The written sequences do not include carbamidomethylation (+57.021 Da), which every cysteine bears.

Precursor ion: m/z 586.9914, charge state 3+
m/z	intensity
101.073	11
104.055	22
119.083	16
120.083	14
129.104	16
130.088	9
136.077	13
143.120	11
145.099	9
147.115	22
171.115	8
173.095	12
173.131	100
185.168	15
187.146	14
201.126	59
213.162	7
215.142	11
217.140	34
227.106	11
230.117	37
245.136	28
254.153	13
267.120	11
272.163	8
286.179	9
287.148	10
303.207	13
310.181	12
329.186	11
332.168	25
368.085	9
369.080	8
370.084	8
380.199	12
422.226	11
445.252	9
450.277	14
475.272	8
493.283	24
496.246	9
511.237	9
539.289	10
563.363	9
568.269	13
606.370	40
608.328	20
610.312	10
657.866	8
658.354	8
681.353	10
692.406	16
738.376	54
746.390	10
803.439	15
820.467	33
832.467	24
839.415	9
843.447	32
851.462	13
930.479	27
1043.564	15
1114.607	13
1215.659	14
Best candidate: SLMLVTALSPHIGYEK
Estimated confidence: 90%
Formula: C80H131N19O23S | Mass error: +7.8 ppm | Intensity explained: 42% | Backbone bonds with an ion: 11 of 15 | Source protein: Fumarate hydratase class II (fumC, A0AAW9KD45) | Protein's organism: Carnobacterium maltaromaticum | Observed mass: 1757.952 Da | Order not shown by the fragments: S1-L2, H11-I12, G13-E15
Annotated peaks: 104.055 = imm M; 129.104 = y1-H2O; 130.088 = y1-NH3; 136.077 = imm Y; 147.115 = y1; 173.131 = a2; 201.126 = b2; 254.153 = VTA-H2O internal; 272.163 = VTA internal; 286.179 = TAL internal; 332.168 = b3; 422.226 = y7++; 445.252 = b4; 496.246 = y4; 608.328 = y11++; 657.866 = y12++; 746.390 = y6; 843.447 = y7; 930.479 = y8; 1043.564 = y9; 1114.607 = y10; 1215.659 = y11

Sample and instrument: Sample conditions: material: bacterial cells; medium: meat simulation medium; time: exponential growth phase. Proteolysis: trypsin. Acquisition: HCD on Q Exactive HF-X.